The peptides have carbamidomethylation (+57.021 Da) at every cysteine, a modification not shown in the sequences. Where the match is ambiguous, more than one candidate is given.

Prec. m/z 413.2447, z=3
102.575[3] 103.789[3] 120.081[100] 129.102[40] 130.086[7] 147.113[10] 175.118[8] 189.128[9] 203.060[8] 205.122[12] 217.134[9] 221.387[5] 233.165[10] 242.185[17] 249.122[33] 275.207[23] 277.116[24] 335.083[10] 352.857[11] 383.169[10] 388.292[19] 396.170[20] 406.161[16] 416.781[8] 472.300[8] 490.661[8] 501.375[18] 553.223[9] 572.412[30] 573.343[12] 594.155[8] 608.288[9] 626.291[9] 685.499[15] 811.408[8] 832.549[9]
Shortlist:
  FEEFLAILKK | 99%
Mods: none | Molecular formula: C61H96N12O15 | Cleavages seen: 8 of 9 | Neutral mass: 1236.712 Da
Assignments: Imm-F = 120.081, y_1-H2O = 129.102, a_2 = 249.122, y_5 = 572.412, b_2 = 277.116, y_2 = 275.207, y_3 = 388.292, y_4 = 501.375, LK internal = 242.185, b_3 = 406.161, y_6 = 685.499, y_1 = 147.113, b_4 = 553.223, y_7 = 832.549, y_8-H2O²⁺ = 472.300, y_7²⁺ = 416.781, y_1-NH3 = 130.086

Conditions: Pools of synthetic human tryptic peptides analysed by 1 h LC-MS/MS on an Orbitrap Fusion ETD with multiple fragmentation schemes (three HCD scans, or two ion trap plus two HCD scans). Sample details: run type: standard. Fragmentation type: HCD. Sample: chemically synthesised peptides.